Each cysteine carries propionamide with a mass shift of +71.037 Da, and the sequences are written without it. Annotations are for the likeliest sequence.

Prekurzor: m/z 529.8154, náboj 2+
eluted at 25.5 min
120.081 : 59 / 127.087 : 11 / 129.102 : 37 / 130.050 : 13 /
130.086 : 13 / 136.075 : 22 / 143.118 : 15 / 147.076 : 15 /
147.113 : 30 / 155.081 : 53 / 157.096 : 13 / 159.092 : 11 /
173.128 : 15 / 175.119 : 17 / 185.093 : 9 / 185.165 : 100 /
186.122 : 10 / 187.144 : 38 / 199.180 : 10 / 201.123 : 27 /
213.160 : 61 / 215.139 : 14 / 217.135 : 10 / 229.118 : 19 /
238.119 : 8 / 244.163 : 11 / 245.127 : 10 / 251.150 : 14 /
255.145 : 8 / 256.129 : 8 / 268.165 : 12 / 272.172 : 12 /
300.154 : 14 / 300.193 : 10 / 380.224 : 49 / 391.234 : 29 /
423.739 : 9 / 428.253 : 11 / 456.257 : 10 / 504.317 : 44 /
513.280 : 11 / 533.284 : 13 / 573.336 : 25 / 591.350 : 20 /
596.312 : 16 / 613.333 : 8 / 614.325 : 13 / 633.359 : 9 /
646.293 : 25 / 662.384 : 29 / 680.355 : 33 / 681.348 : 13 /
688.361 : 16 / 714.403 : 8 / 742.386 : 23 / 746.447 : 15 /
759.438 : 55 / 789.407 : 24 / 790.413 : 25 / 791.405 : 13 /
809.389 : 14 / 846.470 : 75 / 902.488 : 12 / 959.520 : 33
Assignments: y1 at 147.113, y4 at 504.317, y5 at 591.350, y6 at 662.384, y7 at 759.438, y7 2+ at 380.224, y8 at 846.470, y8 2+ at 423.739, b2 at 213.160, b3 at 300.193, y1-H2O at 129.102, y1-NH3 at 130.086, y5-H2O at 573.336, a2 at 185.165, int SP-CO at 157.096, int LS-CO at 173.128, int SP at 185.093, int LS at 201.123, int PF-CO at 217.135, int SPA-H2O at 238.119, int PF at 245.127, int SPA at 256.129, int PASPFL at 613.333, immonium F at 120.081
Sequence: VLSPASPFLK (very high)
Mods: none | Elemental formula: C51H83N11O13 | Precursor mass error: -0.9 ppm | Intensity explained: 51% | Bond coverage: 6 of 9 | Precursor neutral mass: 1057.616 Da
Likely co-fragmented peptide: RVAEGTQVLELPFK/3 at m/z 529.63, with y3 at 391.234, b4 at 456.257, b5 at 513.280, b6 at 614.325, y5 at 633.359, b7 at 742.386, y6 at 746.447

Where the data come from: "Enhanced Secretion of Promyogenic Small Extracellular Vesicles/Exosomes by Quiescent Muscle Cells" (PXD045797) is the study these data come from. The analysed material came from Mus musculus. Conditions of this sample: strain: C2C12A2 myoblast subclone; material: small extracellular vesicles (exosomes) from culture supernatant; extract: ultracentrifugation exosome pellet, SDS-PAGE in-gel trypsin digest. Digestion was done with trypsin. Fragmentation was carried out by HCD, with Orbitrap Exploris 240 as the instrument.